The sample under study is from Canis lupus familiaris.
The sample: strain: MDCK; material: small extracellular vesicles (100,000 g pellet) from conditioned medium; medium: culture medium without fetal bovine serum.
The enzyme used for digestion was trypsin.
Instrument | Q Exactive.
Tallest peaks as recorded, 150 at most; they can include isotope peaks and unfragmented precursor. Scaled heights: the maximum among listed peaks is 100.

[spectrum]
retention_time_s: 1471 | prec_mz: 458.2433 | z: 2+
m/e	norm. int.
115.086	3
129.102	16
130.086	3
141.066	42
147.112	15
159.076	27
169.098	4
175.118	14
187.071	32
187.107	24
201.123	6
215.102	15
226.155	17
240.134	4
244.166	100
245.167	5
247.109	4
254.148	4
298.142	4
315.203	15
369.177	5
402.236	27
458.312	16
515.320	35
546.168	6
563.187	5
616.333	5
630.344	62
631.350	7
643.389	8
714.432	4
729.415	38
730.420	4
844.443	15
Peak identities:
ion	m/z
y1+	147.112
y2+	244.166
y3+	315.203
y4+	402.236
y5+	515.320
y6+	630.344
y7+	729.415
y8+	844.443
b2+	187.071
y1-H2O+	129.102
y1-NH3+	130.086
y2-H2O+	226.155
a2+	159.076
int AP	169.098
int DV-CO	187.107
int IS	201.123
int DV	215.102
y2+ isotope	245.167
y6+ isotope	631.350
y7+ isotope	730.420
Matches:
- ADVDISAPK | high, 98%
Formula: C39H66N10O15
Precursor error: +1.2 ppm
Explained intensity: 79%
Bonds covered: 8 of 8
Neutral mass: 914.472 Da
Stretches of unproven order: none